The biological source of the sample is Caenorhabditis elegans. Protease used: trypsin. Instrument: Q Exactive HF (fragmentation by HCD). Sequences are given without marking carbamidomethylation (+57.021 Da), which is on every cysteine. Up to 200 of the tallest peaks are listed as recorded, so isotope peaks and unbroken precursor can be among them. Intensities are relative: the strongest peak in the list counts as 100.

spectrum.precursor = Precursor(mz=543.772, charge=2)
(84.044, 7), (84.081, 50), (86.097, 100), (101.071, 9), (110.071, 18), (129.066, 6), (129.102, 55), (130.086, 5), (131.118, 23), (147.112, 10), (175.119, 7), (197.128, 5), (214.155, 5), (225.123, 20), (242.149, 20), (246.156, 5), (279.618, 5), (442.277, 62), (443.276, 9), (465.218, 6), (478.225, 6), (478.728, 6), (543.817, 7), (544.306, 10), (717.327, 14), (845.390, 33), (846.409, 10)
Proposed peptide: IQQCDPVAR (99%)
Theoretical neutral mass: 1085.5288 Da
Intensity explained: 58%
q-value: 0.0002
Protein: DNA-directed RNA polymerases I, II, and III subunit RPABC1 (rpb-5, Q9N5K2)
Location: 174-182
Protein's organism: Caenorhabditis elegans
Precursor neutral mass: 1085.529 Da
Assigned peaks:
175.119 → y1
246.156 → y2
442.277 → y4
717.327 → y6
845.390 → y7
242.149 → b2
478.225 → y8-H2O++
225.123 → b2-NH3
214.155 → a2
197.128 → int(PV)
84.044 → immonium Q-NH3
86.097 → immonium L/I
101.071 → immonium Q
478.728 → y8-H2O++ isotope